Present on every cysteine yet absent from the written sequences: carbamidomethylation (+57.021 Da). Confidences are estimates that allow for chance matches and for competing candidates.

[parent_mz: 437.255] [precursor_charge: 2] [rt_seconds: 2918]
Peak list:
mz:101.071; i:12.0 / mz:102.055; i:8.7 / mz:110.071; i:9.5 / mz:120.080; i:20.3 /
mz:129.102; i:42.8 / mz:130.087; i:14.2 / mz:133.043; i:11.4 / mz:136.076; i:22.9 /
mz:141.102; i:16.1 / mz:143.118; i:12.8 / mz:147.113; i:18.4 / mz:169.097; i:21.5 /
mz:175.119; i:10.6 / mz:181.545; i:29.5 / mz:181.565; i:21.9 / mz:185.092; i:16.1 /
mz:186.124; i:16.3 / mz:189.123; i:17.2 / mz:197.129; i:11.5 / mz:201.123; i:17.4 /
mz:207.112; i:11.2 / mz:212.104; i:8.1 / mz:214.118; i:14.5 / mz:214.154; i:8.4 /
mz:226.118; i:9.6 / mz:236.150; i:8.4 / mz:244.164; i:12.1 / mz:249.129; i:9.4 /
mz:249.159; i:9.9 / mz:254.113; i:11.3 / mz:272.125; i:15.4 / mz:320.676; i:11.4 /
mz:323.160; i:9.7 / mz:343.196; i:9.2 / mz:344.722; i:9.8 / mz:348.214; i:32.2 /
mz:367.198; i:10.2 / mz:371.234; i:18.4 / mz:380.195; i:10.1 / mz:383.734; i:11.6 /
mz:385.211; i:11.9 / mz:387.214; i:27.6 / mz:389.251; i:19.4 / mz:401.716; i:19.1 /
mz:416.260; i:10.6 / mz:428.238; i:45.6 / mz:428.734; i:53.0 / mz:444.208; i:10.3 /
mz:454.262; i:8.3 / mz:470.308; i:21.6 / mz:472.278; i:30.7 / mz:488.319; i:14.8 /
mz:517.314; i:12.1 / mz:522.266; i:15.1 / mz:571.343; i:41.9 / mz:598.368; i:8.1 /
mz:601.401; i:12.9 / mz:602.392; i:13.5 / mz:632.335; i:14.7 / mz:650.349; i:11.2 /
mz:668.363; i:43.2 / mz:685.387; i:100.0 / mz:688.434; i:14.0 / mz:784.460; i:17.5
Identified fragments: 189.12 y2, 632.34 y6, 371.23 b3, 472.28 b4, 571.34 b5, 685.39 b6, 343.20 b6^2, 784.46 b7, 385.21 y4-NH3, 454.26 b4-H2O, 668.36 b6-NH3, 383.73 b7-H2O^2, 428.73 parent-NH3^2, 444.21 internal ETVN, 102.06 immonium E
Candidate peptides: {"KIETVNVA": 0.98}
Modified residues: none | Chemical formula: C38H68N10O13 | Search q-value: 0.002 | Protein: Interferon gamma inducible protein 47 (Ifi47, Q99M59) | Residues: 413-420 | Observed mass: 872.495 Da | Order not shown by the fragments: K1-I2

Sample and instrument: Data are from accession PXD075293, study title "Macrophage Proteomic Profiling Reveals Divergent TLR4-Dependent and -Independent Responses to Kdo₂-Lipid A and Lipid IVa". Species of origin: Mus musculus. Experimental condition: strain: immortalized bone-marrow-derived macrophages (iBMDM); material: cells; genotype: wild type; treatment: Pam3CSK4 priming then transfected Kdo2-lipid A (double stimulation); time: 6 h priming then 24 h transfection. Proteins were subjected to digestion with trypsin. MS2 spectra: HCD, acquired on LTQ Orbitrap Elite.